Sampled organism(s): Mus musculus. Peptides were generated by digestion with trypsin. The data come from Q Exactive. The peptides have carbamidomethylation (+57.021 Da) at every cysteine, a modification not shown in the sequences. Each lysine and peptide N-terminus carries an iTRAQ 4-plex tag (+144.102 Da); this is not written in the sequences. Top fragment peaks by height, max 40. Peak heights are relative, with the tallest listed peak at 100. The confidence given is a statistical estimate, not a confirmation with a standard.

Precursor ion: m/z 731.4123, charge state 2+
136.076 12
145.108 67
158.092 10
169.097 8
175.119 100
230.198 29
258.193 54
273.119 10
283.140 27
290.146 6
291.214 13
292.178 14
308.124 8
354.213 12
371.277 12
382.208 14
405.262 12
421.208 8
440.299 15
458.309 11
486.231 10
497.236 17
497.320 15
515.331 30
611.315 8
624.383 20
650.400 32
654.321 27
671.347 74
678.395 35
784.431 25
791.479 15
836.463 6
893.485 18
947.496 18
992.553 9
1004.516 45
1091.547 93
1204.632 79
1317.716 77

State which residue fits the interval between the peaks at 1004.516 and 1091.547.
The difference is 87.031, which corresponds to serine (S), residue mass 87.032.

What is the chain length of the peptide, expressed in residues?
Number of residues: 12.

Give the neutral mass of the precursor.
1460.810 Da, i.e. (m/z − 1.00728) × 2.

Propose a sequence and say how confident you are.
LLSGYLPANVDR (99%)

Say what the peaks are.
m/z 175.119: y1
m/z 1091.547: y10
m/z 1204.632: y11
m/z 671.347: y6
m/z 145.108: cleaved tag
m/z 258.193: b1
m/z 1004.516: y9
m/z 678.395: b5
m/z 650.400: a5
m/z 515.331: b4
m/z 230.198: a1
m/z 283.140: int. PAN
m/z 654.321: y6-NH3
m/z 784.431: y7
m/z 947.496: y8
m/z 497.236: int. PANVD
m/z 440.299: b3-H2O
m/z 497.320: b4-H2O
m/z 791.479: b6
m/z 382.208: int. PANV
m/z 136.076: immonium Y
m/z 371.277: b2
m/z 458.309: b3
m/z 273.119: y2-NH3
m/z 486.231: y4-NH3
m/z 158.092: y1-NH3
m/z 308.124: int. SGY
m/z 421.208: int. LSGY
m/z 169.097: int. PA
m/z 290.146: y2

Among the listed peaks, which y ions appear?
y1, y2, y6, y7, y8, y9, y10 and y11.

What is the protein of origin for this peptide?
TBC1 domain family member 22A (Tbc1d22a, Q8R5A6), residues 233 to 244.